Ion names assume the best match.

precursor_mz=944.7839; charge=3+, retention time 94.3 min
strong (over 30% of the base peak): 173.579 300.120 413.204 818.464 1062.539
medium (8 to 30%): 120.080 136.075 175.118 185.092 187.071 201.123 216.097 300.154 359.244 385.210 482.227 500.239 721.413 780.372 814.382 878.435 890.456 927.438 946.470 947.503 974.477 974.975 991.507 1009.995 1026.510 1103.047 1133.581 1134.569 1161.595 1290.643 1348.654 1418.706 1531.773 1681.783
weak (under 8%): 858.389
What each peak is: {"175.118": "y1", "185.092": "b2", "187.071": "AD internal", "201.123": "IS internal", "216.097": "SQ internal", "300.120": "b3", "300.154": "ADI internal", "359.244": "y3", "385.210": "a4", "413.204": "b4", "482.227": "b5-H2O", "500.239": "b5", "721.413": "y6", "814.382": "b7", "818.464": "y7", "947.503": "y8", "974.477": "y17 2+", "974.975": "y17 2+ 13C", "1009.995": "y18 2+", "1062.539": "y9", "1103.047": "y19 2+", "1134.569": "b11-H2O", "1161.595": "y10", "1290.643": "y11", "1418.706": "y12", "1531.773": "y13"}
Candidate: (+42.01)-AADISQWAGPLC(+45.99)LQEVDEPPQHALR
Posterior probability: 0.99
Elemental formula: C123H190N34O39S2 | Calculated mass: 2831.3371 Da | Error: -2.5 ppm | Share of listed intensity explained: 69% | Protein: Phosphatidylethanolamine-binding protein 1 (Pebp1, P70296) | Protein positions: 2-26 | Protein's organism: Mus musculus | Precursor neutral mass: 2831.330 Da | Order not shown by the fragments: A1-A2, G9-C12, P20-H22, A23-L24

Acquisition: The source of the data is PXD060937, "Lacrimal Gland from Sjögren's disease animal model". Sample origin: Mus musculus. The protease used was trypsin. Spectra were recorded on Orbitrap Fusion ETD using HCD fragmentation.